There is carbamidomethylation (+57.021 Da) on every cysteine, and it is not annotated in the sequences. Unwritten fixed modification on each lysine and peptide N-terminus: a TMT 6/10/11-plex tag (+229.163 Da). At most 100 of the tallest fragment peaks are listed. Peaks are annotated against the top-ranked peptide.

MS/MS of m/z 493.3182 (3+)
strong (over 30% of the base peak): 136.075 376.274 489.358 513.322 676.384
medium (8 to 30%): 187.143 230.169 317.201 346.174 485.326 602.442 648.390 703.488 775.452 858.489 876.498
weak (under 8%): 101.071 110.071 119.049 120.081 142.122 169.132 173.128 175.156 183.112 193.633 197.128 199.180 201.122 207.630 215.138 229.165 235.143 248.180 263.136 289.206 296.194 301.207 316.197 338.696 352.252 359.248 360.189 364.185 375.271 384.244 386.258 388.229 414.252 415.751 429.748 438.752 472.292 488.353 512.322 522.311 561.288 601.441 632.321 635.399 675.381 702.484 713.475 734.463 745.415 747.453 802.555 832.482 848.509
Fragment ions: y1 at 376.274, y2 at 489.358, y3 at 602.442, y4 at 703.488, y5 at 802.555, b1 at 317.201, b2 at 414.252, b3 at 513.322, b4 at 676.384, b5 at 775.452, b6 at 876.498, y1-17 at 359.248, b6-18 at 858.489, a1 at 289.206, a2 at 386.258, a3 at 485.326, a4 at 648.390, a5 at 747.453, a6 at 848.509, internal-PV-28 at 169.132, internal-VT-28 at 173.128, internal-VT-18 at 183.112, internal-TI-28 at 187.143, internal-PV at 197.128, internal-VT at 201.122, internal-TI at 215.138, internal-VY-28 at 235.143, internal-VY at 263.136, internal-YVT-18 at 346.174, internal-PVY at 360.189, internal-YVT at 364.185, Imm-Y at 136.075, cleaved tag at 230.169
Best hit: SPVYVTILK
Reliability: almost certain, 99%
Calculated monoisotopic mass: 1476.9321 Da; Mass error: +0.4 ppm; Matched intensity: 88%; Bond coverage: 8 of 8; Organism: Gallus gallus; Precursor neutral mass: 1476.933 Da

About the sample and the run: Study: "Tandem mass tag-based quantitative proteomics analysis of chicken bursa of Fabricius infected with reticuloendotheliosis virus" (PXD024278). The material is from Gallus gallus. Proteins were subjected to digestion with trypsin. Instrument: Q Exactive Plus, HCD.